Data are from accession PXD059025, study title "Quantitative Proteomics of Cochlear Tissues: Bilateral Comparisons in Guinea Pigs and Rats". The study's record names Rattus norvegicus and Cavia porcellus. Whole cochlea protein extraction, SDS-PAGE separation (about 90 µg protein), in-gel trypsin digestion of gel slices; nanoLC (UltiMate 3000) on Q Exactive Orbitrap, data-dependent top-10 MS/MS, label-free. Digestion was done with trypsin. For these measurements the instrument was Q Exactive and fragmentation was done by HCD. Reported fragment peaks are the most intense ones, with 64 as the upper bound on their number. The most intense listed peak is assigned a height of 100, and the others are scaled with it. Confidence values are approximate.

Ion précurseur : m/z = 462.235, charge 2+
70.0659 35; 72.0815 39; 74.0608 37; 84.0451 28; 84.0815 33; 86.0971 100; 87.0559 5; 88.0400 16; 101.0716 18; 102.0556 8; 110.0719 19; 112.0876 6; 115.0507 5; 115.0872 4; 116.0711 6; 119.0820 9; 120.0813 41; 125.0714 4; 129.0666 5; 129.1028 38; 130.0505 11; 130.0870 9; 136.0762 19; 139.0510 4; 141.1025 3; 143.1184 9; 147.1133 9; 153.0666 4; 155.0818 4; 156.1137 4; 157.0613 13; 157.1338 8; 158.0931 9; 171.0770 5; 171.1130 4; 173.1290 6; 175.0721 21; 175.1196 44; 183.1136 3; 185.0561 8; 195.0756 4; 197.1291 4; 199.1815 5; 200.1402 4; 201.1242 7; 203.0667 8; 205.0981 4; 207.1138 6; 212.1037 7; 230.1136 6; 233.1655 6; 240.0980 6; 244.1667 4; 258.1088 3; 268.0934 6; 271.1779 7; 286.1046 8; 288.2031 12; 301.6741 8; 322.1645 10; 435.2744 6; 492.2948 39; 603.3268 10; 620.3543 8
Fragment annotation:
- Imm-L/I, 86.10
- y1, 175.12
- Imm-F, 120.08
- y4, 492.29
- Imm-T, 74.06
- Imm-Q-NH3, 84.05
- a2, 175.07
- Imm-Q, 101.07
- a1, 88.04
- y2, 288.20
- y5-NH3, 603.33
- y1-NH3, 158.09
- b3-H2O, 286.10
- y5, 620.35
- b2-H2O, 185.06
- b2, 203.07
- y2-NH3, 271.18
- TQ-H2O internal, 212.10
- y3, 435.27
- Imm-R-NH3, 112.09
- TQ internal, 230.11
- GF internal, 205.10
Sequences that fit:
#1 DSTQGFLR, probability 0.99
PTMs: none; Molecular formula: C39H62N12O14; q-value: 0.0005; Species: Cavia porcellus; Order not shown by the fragments: D1-S2